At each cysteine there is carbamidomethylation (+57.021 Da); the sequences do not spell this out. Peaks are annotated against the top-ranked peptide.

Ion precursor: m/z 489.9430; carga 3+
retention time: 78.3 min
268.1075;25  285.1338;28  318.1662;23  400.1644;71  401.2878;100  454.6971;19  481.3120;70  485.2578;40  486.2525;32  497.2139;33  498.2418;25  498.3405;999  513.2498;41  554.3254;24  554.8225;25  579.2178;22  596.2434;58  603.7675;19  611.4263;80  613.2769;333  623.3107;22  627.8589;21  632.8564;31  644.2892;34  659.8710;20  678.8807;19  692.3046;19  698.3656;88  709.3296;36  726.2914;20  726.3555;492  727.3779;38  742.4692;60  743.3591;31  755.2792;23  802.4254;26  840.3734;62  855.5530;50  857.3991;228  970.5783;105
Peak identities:
mz,ion
401.2878,y3 +LIR
498.3405,y4 +P
611.4263,y5 +I
742.4692,y6 +M
855.5530,y7 +I
970.5783,y8 +D
554.3254,y9++ +H
627.8589,y10++ +F
498.2418,b4
613.2769,b5 +D
726.3555,b6 +I
857.3991,b7 +M
481.3120,y4-NH3
596.2434,b5-NH3
709.3296,b6-NH3
840.3734,b7-NH3
698.3656,a6
285.1338,FH internal
400.1644,FHD internal
513.2498,FHDI internal
554.8225,y9++ isotope
Peptide matches: {"NVFHDIMIPLIR": "secure"}
Chemical formula: C68H110N18O16S; Error: +0.3 ppm; Share of listed intensity explained: 86%; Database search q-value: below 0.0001; Neutral mass: 1466.807 Da; Order not shown by the fragments: N1-V2, L10-R12

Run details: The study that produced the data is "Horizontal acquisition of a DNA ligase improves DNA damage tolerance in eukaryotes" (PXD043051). The specimen is from Adineta vaga. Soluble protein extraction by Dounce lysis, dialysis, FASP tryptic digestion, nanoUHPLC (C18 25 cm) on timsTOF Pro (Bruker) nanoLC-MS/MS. Digestion: trypsin. Analysis was carried out on timsTOF Pro.